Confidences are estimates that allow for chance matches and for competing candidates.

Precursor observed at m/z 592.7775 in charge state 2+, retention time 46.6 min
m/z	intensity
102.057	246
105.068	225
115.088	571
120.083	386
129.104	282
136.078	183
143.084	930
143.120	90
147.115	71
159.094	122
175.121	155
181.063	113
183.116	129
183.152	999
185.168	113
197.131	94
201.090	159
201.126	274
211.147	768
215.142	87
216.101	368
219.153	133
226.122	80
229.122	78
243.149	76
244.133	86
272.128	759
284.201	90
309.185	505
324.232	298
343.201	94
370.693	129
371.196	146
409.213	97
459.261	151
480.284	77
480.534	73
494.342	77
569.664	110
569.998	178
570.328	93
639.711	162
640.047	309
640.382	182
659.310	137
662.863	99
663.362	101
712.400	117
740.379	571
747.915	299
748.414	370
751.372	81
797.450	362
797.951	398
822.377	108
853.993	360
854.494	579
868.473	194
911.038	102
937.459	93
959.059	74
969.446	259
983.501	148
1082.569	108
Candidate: SQFYSYFDK 0.90
Theoretical neutral mass: 1183.5186 Da
Precursor mass error: +18.4 ppm
Matched intensity: 13%
Cleavages seen: 5 of 8
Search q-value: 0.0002
Source protein: Bacteriocin immunity protein (RAK27_07860, A0AAW9JY77)
Location: 102-110
Annotation: 147.12 = y1 +K; 409.21 = y3 +FD; 659.31 = y5 +SY; 822.38 = y6 +Y; 969.45 = y7 +F; 216.10 = b2 +SQ; 129.10 = y1-H2O; 244.13 = y2-H2O; 120.08 = F immonium; 136.08 = Y immonium

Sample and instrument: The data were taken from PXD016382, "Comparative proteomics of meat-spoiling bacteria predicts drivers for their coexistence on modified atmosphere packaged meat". Experimental condition: material: bacterial cells; medium: meat simulation medium; time: exponential growth phase. Digestion of the proteins employed trypsin. Instrument: Q Exactive HF-X (fragmentation by HCD).